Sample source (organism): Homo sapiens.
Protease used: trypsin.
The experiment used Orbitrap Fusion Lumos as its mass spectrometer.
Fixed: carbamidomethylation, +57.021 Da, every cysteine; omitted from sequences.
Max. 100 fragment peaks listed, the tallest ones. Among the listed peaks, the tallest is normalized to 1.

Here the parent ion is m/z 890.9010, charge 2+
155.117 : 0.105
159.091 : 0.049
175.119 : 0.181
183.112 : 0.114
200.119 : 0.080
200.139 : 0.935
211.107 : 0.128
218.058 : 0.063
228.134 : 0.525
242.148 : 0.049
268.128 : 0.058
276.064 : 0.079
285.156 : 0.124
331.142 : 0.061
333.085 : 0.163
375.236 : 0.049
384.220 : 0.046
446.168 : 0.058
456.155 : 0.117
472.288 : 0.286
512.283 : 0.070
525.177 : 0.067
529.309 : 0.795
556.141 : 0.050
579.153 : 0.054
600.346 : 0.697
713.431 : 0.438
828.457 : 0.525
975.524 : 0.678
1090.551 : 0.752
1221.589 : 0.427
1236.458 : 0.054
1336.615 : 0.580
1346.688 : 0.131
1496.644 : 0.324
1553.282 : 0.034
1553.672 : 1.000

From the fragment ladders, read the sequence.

At charge 2+, a precursor m/z of 890.9010 gives a neutral mass of 1779.787 Da.

The y series goes from the C-terminus, and its starting value is water plus a proton (19.018):
y1 175.119: +156.101 = R
y3 375.236: +200.117 = a gap that could be L/I + S, or T + V
y4 472.288: +97.052 = P
y5 529.309: +57.021 = G
y6 600.346: +71.037 = A
y7 713.431: +113.085 = L/I
y8 828.457: +115.026 = D
y9 975.524: +147.067 = F
y10 1090.551: +115.027 = D
y11 1221.589: +131.038 = M
y12 1336.615: +115.026 = D
y13 1496.644: +160.029 = C(+57.02)
y14 1553.672: +57.028 = G
Spacing between the final y ion and MH+: 227.12 = a gap that could be A + R, or L/I + N, or Q + V

b ions, from the N-terminus, starting at a proton (1.007):
b2 228.134: +227.127 = a gap that could be A + R, or L/I + N, or Q + V
b3 285.156: +57.022 = G

These steps get as far as [227.127]GCDMDFDLAGP[200.117]R, leaving the gaps open. L = Leu or Ile.

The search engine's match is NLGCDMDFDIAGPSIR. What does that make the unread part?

The gap of 227.127 is NL, calculated 227.127.
The gap of 200.117 is SI, calculated 200.116.
Whole peptide: calculated 1779.792 Da, measured 1779.787.

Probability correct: 99%
Annotation: [(175.119, "y1"), (200.139, "a2"), (211.107, "b2-NH3"), (218.058, "internal-GC"), (228.134, "b2"), (242.148, "internal-IAG"), (268.128, "b3-NH3"), (276.064, "internal-CD"), (285.156, "b3"), (331.142, "internal-LGC"), (333.085, "internal-GCD"), (375.236, "y3"), (446.168, "internal-LGCD"), (472.288, "y4"), (512.283, "y5-NH3"), (529.309, "y5"), (600.346, "y6"), (713.431, "y7"), (828.457, "y8"), (975.524, "y9"), (1090.551, "y10"), (1221.589, "y11"), (1336.615, "y12"), (1496.644, "y13"), (1553.672, "y14")]